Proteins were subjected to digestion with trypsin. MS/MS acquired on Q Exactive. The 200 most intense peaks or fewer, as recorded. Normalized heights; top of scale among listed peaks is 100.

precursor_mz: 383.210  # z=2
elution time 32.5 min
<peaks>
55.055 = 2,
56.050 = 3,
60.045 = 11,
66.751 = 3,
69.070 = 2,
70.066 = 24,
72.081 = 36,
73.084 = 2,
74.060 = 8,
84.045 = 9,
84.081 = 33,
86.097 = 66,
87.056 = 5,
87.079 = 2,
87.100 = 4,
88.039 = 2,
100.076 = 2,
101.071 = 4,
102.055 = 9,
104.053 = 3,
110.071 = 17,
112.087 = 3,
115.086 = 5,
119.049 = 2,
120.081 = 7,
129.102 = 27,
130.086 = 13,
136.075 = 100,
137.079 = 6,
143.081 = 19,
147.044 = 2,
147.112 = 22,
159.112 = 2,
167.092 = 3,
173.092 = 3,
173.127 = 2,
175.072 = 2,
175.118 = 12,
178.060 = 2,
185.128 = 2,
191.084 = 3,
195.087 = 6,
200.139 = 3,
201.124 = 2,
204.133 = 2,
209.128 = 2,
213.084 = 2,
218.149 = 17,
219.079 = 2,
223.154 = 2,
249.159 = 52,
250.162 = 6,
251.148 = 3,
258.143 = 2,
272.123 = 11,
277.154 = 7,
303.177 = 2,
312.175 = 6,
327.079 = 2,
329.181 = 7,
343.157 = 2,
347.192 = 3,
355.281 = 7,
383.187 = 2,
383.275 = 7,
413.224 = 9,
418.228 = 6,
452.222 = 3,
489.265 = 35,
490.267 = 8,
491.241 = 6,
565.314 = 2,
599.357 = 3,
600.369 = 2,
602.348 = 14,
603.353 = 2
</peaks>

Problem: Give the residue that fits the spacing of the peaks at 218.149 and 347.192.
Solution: It works out to 129.043, which fits glutamate (E) (residue mass 129.043).

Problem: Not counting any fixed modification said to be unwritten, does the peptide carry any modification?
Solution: No, none to report.

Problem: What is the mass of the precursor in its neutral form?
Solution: That works out to 764.405 Da: (m/z − 1.00728) × 2.

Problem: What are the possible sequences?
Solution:
- YLAAEAK, 99%

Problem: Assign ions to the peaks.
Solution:
- immonium Y, 136.08
- immonium L/I, 86.10
- a2, 249.16
- y5, 489.27
- immonium K-NH3, 84.08
- y1-H2O, 129.10
- y1, 147.11
- int. AA, 143.08
- y2, 218.15
- y6, 602.35
- y1-NH3, 130.09
- int. AAE, 272.12
- immonium E-H2O, 84.05
- immonium E, 102.06
- y5 13C, 490.27
- b2, 277.15
- y3-H2O, 329.18
- y4, 418.23
- immonium Y 13C, 137.08
- a2 13C, 250.16
- int. AA-CO, 115.09
- immonium L/I 13C, 87.10
- y3, 347.19
- y2-H2O, 200.14
- y6 13C, 603.35
- int. LA, 185.13
- y2-NH3, 201.12

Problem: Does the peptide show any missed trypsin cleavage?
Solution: No site was missed.

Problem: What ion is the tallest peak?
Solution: The peak at m/z 136.075 is the ion immonium Y, which here means the immonium ion of tyrosine.

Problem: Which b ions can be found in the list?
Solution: b2.

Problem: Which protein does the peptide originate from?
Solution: Protein SCP160 (SCP160, P06105), residues 701 to 707.